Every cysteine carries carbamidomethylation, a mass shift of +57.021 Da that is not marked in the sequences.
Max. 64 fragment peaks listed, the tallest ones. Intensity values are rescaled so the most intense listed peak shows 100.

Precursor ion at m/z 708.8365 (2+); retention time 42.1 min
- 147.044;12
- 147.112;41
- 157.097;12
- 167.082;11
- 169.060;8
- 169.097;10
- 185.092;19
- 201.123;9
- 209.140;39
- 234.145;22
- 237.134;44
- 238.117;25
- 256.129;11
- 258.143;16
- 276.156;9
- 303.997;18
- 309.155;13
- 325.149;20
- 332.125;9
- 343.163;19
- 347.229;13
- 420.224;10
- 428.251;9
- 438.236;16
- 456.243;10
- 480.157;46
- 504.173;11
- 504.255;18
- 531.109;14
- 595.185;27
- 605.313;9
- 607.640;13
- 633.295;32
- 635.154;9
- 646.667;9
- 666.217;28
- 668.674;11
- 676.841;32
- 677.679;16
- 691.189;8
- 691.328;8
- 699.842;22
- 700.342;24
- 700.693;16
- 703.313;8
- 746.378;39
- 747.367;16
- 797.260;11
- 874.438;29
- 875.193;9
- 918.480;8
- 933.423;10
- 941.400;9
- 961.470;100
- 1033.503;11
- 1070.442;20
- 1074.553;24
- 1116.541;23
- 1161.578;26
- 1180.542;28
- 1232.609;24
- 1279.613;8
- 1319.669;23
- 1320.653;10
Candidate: HVM(ox)DVVDEELSK
P(correct): 0.99
Modifications: oxidation on M3
Cleavages seen: 9 of 11
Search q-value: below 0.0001
Protein match: Lon protease homolog, mitochondrial (LONP1, Q59HJ6)
Protein positions: 434-445
Precursor neutral mass: 1415.658 Da
Order taken from the database: V5-D7
Fragment ions: y1 = 147.112 | y2 = 234.145 | y3 = 347.229 | y5 = 605.313 | y8 = 918.480 | y9 = 1033.503 | y10 = 1180.542 | y11 = 1279.613 | b2 = 237.134 | b8 = 941.400 | b9 = 1070.442 | y6-NH3 = 703.313 | y10-CH4SO = 1116.541 | a2 = 209.140 | precursor-CH4SO^2 = 676.841

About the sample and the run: The sample analysed here came from Bos taurus. Experimental condition: material: testes parenchyma. Digestion was done with trypsin. The fragmentation method was HCD, and the measurements were made on Q Exactive.